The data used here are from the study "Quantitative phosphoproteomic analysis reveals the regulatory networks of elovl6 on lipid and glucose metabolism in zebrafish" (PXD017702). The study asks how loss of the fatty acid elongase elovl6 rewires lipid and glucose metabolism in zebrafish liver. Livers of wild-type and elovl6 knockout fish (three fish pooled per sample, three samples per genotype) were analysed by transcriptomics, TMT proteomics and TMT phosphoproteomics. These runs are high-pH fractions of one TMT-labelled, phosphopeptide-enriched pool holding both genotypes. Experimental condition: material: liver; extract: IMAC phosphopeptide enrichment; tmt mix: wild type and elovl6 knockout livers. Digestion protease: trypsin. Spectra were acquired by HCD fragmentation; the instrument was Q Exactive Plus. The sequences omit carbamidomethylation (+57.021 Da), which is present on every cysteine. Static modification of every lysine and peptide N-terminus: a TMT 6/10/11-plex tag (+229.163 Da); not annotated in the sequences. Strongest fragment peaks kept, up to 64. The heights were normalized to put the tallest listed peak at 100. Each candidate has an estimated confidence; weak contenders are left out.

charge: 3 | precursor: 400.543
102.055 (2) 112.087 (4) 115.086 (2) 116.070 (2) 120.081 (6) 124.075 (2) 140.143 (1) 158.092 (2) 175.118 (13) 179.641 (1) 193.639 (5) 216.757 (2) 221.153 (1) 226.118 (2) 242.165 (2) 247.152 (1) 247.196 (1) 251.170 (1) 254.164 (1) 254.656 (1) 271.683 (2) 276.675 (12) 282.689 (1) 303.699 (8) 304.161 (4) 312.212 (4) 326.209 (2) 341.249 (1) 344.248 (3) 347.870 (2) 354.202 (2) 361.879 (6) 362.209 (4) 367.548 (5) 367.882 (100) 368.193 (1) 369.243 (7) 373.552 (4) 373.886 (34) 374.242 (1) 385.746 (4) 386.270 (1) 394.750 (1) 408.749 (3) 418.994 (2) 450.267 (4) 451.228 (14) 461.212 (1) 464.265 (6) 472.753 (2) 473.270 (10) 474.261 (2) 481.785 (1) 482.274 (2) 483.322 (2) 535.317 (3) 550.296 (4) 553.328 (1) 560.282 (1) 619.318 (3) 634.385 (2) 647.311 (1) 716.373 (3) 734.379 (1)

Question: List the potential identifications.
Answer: RPS(+79.97)VFER
ID confidence: 99%
Not ruled out: none found

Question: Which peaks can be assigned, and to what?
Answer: y1 (175.12), y2 (304.16), y3 (451.23), y3^2 (226.12), y4 (550.30), b1 (386.27), b1^2 (193.64), b2 (483.32), b2^2 (242.17), y1-17 (158.09), y5-98 (619.32), y6-98 (716.37), b3-98^2 (276.68), b4-98^2 (326.21), b6-98^2 (464.27), precursor-98^3 (367.88), imm. E (102.06), imm. R-17 (112.09), imm. F (120.08)

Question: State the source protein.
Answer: Zinc finger CCCH domain-containing protein 13 isoform X1 (zc3h13, A0AC58J6R4), residues 29 to 35.

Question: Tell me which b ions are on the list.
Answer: b1 and b2.